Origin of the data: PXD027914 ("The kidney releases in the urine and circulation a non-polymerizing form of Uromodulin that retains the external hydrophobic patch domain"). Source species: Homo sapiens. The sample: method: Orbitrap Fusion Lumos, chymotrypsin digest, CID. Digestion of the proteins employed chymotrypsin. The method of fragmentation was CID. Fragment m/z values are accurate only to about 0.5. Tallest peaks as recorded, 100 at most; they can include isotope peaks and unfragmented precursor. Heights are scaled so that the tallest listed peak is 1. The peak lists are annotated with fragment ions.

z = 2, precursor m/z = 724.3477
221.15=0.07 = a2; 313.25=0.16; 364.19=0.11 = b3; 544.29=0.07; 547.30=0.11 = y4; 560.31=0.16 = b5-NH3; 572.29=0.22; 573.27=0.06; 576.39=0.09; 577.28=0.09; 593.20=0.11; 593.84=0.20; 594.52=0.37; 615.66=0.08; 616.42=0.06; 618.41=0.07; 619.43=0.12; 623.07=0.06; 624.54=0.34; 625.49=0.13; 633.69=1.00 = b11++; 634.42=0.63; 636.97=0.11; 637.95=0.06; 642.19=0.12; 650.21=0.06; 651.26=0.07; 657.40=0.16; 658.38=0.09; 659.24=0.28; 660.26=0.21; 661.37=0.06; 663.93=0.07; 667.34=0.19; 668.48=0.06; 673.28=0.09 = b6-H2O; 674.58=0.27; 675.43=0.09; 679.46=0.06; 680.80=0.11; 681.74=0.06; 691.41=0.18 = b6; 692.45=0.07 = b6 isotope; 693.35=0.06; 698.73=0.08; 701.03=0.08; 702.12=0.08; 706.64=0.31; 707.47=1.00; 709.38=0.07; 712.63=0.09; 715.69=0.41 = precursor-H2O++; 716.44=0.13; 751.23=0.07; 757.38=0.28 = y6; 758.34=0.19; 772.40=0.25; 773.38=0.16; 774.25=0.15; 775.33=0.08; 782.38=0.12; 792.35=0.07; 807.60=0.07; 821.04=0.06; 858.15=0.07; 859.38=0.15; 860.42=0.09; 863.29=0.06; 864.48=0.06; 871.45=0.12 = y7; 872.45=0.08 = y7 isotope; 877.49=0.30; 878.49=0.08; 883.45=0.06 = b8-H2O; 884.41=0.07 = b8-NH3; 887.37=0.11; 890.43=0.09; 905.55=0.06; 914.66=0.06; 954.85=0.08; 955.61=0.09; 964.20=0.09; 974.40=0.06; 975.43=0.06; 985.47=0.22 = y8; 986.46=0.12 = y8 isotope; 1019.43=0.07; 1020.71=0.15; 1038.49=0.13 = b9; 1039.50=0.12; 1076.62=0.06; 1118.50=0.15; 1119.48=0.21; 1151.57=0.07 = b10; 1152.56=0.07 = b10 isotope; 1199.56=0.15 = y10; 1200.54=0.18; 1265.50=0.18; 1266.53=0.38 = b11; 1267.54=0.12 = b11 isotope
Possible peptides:
1. TFDVNNPLHLDY (confident, 99%)
Modified residues: none
Formula: C66H94N16O21
Monoisotopic mass: 1446.6779 Da
Matched intensity: 27%
Cleavages seen: 9 of 11
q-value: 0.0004
Organism: Homo sapiens
Precursor neutral mass: 1446.681 Da
Order taken from the database: T1-F2, P7-L8